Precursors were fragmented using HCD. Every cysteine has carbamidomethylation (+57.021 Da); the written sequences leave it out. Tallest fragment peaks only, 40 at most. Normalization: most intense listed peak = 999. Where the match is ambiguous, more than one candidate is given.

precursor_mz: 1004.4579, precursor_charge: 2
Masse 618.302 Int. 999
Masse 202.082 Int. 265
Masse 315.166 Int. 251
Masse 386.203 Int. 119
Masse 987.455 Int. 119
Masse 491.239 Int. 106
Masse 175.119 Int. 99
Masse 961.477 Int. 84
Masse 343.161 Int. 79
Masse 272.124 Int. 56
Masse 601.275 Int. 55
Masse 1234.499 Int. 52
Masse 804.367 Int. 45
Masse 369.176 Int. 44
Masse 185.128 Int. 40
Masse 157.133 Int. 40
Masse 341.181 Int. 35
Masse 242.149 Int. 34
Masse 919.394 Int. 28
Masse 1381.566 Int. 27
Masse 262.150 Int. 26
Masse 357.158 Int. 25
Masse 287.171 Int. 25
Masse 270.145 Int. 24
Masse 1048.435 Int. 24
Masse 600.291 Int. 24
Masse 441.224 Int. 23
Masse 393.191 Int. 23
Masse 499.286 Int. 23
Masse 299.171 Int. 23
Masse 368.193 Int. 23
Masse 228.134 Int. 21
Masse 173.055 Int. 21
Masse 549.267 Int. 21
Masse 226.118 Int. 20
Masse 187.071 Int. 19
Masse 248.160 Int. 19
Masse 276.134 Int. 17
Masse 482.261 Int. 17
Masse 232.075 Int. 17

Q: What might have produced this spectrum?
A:
1. SNLALQFGEEDADPGAMSR, very strong, 99%

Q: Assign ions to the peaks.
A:
- 157.13: int. LA-CO
- 175.12: y1
- 185.13: int. LA
- 187.07: int. GE
- 202.08: b2
- 226.12: int. PGA
- 228.13: int. NL
- 242.15: int. LQ
- 262.15: y2
- 276.13: int. QF
- 287.17: a3
- 299.17: int. NLA
- 315.17: b3
- 357.16: int. PGAM
- 368.19: b4-H2O
- 369.18: b4-NH3
- 386.20: b4
- 393.19: y3
- 482.26: b5-NH3
- 499.29: b5
- 600.29: y6-H2O
- 601.28: y6-NH3
- 618.30: y6
- 804.37: y8
- 919.39: y9
- 1048.44: y10
- 1234.50: y12
- 1381.57: y13